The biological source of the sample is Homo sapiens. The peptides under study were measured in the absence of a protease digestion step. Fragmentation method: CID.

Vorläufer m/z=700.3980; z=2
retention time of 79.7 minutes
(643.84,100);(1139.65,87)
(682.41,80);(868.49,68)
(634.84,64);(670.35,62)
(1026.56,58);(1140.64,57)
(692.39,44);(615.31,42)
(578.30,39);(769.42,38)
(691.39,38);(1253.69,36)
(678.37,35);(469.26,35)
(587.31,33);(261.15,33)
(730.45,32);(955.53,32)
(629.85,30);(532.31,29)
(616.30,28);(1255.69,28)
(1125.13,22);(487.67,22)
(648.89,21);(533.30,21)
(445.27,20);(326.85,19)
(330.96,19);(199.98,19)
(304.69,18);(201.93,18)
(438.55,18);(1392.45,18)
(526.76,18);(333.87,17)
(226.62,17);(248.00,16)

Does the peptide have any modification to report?
Negative.

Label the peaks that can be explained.
- 868.49: b8
- 670.35: b6
- 1026.56: b10
- 769.42: b7
- 1253.69: b12
- 469.26: b9-H2O^2+
- 261.15: y2
- 730.45: y7
- 955.53: b9
- 532.31: y5
- 445.27: y4

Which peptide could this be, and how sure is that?
1. RVIEGDVVSALNK	firm